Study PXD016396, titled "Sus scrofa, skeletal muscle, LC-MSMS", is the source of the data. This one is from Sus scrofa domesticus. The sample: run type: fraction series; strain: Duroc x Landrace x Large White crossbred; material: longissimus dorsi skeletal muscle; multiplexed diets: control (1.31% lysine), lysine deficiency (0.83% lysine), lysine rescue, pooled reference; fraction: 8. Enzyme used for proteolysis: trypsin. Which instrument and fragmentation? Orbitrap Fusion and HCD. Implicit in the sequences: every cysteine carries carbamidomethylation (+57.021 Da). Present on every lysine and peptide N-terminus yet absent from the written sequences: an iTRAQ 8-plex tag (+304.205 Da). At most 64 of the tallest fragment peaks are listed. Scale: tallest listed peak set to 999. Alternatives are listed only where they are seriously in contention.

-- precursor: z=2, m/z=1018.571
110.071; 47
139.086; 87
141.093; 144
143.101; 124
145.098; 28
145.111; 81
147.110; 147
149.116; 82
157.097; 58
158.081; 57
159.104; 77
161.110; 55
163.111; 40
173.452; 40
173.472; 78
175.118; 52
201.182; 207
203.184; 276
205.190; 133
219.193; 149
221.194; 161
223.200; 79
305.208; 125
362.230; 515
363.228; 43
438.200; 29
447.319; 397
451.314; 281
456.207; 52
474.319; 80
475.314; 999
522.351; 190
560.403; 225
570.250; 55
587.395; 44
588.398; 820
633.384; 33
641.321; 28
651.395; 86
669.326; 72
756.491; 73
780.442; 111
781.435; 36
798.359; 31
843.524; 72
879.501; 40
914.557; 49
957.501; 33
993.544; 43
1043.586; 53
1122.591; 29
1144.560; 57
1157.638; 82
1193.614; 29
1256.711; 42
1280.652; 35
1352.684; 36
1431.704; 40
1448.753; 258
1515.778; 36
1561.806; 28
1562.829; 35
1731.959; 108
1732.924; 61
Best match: GLLPASAENVEEAK (confidence 99%)
Modified residues: only the fixed ones
Elemental formula: C75[13C]14H150N22[15N]2O29
Bond coverage: 12 of 13
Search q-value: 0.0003
Matched peaks: b2+ 475.314; b3+ 588.398; b1+ 362.230; a2+ 447.319; y1+ 451.314; y11+ 1448.753; a3+ 560.403; y2+ 522.351; intact tag 305.208; y4+ 780.442; y3+ 651.395; b9+ 1157.638; b5+ 756.491; b6+ 843.524; int PASAEN 570.250; b8+ 1043.586; int PASAE 456.207; b7+ 914.557; y6+ 993.544; b10+ 1256.711; y11-NH3+ 1431.704; y5+ 879.501; y9+ 1280.652; y3-H2O+ 633.384; y7+ 1122.591; y8+ 1193.614; y12+ 1561.806